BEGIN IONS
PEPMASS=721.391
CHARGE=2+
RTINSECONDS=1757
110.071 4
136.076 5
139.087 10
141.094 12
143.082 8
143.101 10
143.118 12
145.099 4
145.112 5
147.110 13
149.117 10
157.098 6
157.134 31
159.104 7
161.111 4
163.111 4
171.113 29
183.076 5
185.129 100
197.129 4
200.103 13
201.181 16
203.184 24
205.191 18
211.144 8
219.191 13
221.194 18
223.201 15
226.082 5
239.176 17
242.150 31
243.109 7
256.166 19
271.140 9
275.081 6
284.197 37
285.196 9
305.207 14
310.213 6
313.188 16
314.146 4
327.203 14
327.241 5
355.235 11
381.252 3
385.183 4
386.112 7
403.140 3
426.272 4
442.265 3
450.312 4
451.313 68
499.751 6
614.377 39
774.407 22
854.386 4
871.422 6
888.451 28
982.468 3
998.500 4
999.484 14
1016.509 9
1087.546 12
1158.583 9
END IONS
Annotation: 451.313 y(1) | 614.377 y(2) | 774.407 y(3) | 888.451 y(4) | 1016.509 y(5) | 1087.546 y(6) | 1158.583 y(7) | 185.129 b(2) | 284.197 b(3) | 355.235 b(4) | 426.272 b(5) | 871.422 y(4)-NH3 | 999.484 y(5)-NH3 | 157.134 a(2) | 143.082 int. AA | 143.118 int. AV-CO | 171.113 int. AV | 200.103 int. AQ | 242.150 int. AVA | 243.109 int. QN | 271.140 int. AAQ | 275.081 int. NC(cam) | 313.188 int. AVAA | 314.146 int. AQN | 385.183 int. AAQN | 403.140 int. QNC(cam) | 136.076 Y immonium
Best hit: IAVAAQNC(cam)YK(itraq8)
Estimated confidence: 99%
Mods: carbamidomethylation on C8 and an iTRAQ 8-plex tag on K10
Molecular formula: C56[13C]7H104N17[15N]O18S
Calculated monoisotopic mass: 1440.7702 Da
Backbone bonds with an ion: 8 of 9
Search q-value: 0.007
Neutral mass: 1440.767 Da
Order not fixed by the main ion series: I1-A2

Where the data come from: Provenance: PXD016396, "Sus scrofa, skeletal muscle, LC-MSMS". Organism(s): Sus scrofa domesticus. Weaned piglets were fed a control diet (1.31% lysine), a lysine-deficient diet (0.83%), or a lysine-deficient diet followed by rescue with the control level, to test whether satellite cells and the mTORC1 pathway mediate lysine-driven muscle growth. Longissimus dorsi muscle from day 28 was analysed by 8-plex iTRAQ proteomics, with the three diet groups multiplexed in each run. Sample conditions: run type: fraction series; strain: Duroc x Landrace x Large White crossbred; material: longissimus dorsi skeletal muscle; multiplexed diets: control (1.31% lysine), lysine deficiency (0.83% lysine), lysine rescue, pooled reference; fraction: 14. The proteins underwent trypsin digestion. Instrument: Orbitrap Fusion (fragmentation by HCD).